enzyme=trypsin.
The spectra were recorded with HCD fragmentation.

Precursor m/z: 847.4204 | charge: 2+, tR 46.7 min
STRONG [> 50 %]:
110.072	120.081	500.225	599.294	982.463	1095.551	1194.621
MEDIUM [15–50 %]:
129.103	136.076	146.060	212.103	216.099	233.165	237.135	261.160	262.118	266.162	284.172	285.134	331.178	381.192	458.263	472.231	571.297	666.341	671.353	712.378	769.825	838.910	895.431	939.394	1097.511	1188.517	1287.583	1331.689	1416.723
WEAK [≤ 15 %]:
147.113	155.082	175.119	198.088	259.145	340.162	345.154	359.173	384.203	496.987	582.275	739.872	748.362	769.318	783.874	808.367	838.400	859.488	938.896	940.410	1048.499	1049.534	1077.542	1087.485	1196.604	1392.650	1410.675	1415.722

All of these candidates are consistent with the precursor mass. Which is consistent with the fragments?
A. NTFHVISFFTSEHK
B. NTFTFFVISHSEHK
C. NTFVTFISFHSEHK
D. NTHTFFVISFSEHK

Option: A; peptide: NTFHVISFFTSEHK. The b and y ion matches total 14 for A, 7 for B, 7 for C and 6 for D.

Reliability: secure, 99%
Fragment annotation: y1 (147.113) | y2 (284.172) | y6 (748.362) | y7 (895.431) | y8 (982.463) | y9 (1095.551) | y10 (1194.621) | y11++ (666.341) | y12++ (739.872) | b2 (216.099) | b4 (500.225) | b5 (599.294) | b6 (712.378) | b12 (1410.675) | y1-H2O (129.103) | y2-H2O (266.162) | y9-H2O (1077.542) | b2-H2O (198.088) | b3-H2O (345.154) | b12-H2O (1392.650) | a4 (472.231) | a5 (571.297) | prec-NH3++ (838.910) | int(HV) (237.135) | int(FH) (285.134) | int(FHV) (384.203) | immonium H (110.072) | immonium F (120.081)